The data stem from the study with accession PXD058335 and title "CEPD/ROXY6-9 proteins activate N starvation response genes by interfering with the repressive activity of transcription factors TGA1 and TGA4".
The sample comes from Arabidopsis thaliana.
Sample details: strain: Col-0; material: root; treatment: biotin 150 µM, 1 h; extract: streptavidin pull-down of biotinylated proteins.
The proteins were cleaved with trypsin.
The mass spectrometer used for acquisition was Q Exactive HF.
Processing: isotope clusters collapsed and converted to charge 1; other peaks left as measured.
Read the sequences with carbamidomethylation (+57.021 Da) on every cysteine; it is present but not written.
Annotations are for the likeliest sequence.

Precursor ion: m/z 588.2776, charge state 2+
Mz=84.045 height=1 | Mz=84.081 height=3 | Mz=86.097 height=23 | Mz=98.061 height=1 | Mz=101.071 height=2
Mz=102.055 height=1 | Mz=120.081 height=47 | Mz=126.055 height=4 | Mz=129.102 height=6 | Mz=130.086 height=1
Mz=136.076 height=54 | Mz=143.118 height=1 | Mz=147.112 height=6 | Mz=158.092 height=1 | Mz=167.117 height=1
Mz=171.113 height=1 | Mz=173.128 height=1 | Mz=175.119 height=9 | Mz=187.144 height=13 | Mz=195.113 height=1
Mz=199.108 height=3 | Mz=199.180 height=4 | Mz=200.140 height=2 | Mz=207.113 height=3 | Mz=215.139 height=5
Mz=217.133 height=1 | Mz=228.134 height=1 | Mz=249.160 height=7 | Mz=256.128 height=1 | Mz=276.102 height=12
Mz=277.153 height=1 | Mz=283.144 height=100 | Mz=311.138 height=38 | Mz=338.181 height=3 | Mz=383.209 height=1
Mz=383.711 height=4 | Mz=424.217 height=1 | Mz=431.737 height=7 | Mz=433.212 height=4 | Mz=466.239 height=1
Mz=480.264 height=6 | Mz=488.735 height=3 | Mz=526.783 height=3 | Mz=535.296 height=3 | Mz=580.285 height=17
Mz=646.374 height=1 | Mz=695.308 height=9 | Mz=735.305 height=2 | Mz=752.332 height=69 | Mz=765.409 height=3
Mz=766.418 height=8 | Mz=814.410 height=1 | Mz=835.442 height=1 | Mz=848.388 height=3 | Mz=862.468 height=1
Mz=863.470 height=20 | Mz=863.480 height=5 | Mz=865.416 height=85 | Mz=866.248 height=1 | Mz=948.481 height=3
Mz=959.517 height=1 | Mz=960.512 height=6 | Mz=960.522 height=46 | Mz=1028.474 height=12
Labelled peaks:
175.119 y1
338.181 y2
466.239 y3
580.285 y4
695.308 y5
752.332 y6
865.416 y7
433.212 y7++
1028.474 y8
311.138 b2
424.217 b3
158.092 y1-NH3
735.305 y6-NH3
848.388 y7-NH3
283.144 a2
143.118 int(LG-CO)
171.113 int(LG)
249.160 int(YL-CO)
277.153 int(YL)
84.045 imm. Q-NH3
86.097 imm. L/I
101.071 imm. Q
120.081 imm. F
136.076 imm. Y
Best hit: FYLGDNQYR (prob. 99%)
Calculated monoisotopic mass: 1174.5407 Da
Error: -0.1 ppm
Share of listed intensity explained: 72%
Cleavages seen: 8 of 8
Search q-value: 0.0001
Stretches of unproven order: none